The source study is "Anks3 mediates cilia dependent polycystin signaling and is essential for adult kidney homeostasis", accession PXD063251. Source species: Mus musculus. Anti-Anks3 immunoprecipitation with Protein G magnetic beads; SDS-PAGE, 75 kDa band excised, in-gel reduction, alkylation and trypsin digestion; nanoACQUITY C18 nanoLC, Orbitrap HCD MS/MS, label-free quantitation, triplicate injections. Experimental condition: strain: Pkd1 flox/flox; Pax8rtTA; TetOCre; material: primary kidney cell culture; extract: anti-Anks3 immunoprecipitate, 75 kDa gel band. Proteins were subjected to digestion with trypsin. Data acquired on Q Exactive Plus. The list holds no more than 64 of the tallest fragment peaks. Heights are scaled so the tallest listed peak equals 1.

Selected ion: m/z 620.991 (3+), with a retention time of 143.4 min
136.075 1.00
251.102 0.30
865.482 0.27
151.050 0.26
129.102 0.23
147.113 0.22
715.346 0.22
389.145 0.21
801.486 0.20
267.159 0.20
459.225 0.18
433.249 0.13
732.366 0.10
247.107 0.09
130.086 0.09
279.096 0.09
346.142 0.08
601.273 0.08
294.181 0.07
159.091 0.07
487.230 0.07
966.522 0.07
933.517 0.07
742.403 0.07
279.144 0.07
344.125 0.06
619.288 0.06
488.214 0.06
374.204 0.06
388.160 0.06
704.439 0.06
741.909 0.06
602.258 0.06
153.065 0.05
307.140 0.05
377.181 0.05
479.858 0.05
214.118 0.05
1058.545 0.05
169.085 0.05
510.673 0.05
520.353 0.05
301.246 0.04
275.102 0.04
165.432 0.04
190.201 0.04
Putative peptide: QYNVNLYTPTM(ox)LIFK, 0.99
Modifications: oxidation on M11
Theoretical neutral mass: 1859.9492 Da
Matched intensity: 67%
Backbone bonds with an ion: 7 of 14
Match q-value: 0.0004
Source protein: DnaJ homolog subfamily C member 16 (Dnajc16, Q80TN4)
Organism: Mus musculus
Neutral mass: 1859.951 Da
Order not shown by the fragments: Q1-N5, P9-M11
Marked peaks: 129.102: y1-H2O, 130.086: y1-NH3, 136.075: imm Y, 147.113: y1, 214.118: internal NV, 275.102: b2-NH3, 294.181: y2, 346.142: internal PTM(ox), 377.181: internal YNV, 388.160: b3-H2O, 389.145: b3-NH3, 433.249: y7^2, 459.225: internal PTM(ox)L, 487.230: b4-H2O, 488.214: b4-NH3, 520.353: y4, 601.273: b5-H2O, 602.258: b5-NH3, 619.288: b5, 704.439: y6-CH4SO, 715.346: b6-NH3, 732.366: b6, 801.486: y7-CH4SO, 865.482: y7, 966.522: y8